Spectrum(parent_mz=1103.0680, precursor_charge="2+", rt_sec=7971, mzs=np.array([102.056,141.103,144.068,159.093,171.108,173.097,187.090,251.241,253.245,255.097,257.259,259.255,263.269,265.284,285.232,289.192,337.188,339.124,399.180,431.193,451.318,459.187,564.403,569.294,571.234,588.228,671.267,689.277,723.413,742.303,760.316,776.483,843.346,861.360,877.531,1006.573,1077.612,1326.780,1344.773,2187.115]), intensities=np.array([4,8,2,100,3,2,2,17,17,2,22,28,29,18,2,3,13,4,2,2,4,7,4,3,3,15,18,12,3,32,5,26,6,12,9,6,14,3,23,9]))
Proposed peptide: [+42.0106]-TEWETATPAVAETPDIK[+304.2071] (confidence 0.99)
Calculated mass: 2204.1173 Da; Share of listed intensity explained: 63%; Backbone bonds with an ion: 12 of 16; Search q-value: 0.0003
Assigned peaks: 451.318: y1 +K[+304.2071]; 564.403: y2 +I; 776.483: y4 +PD; 877.531: y5 +T; 1006.573: y6 +E; 1077.612: y7 +A; 1344.773: y10 +PAV; 723.413: y11^2+ +T; 144.068: b1 +[+42.0106]-T; 459.187: b3 +EW; 588.228: b4 +E; 689.277: b5 +T; 760.316: b6 +A; 861.360: b7 +T; 255.097: b2-H2O; 671.267: b5-H2O; 742.303: b6-H2O; 843.346: b7-H2O; 431.193: a3; 569.294: int(PAVAET); 102.056: imm(E); 159.093: imm(W)

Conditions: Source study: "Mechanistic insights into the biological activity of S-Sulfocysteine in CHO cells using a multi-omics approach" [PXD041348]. The sample material stems from Cricetulus griseus. Experimental condition: run type: fraction series; strain: CHO-K1 GS; material: cells; extract: tryptic peptides, high pH reversed-phase fraction; fraction: fraction 1. Proteins were subjected to digestion with trypsin. Instrument = timsTOF Pro.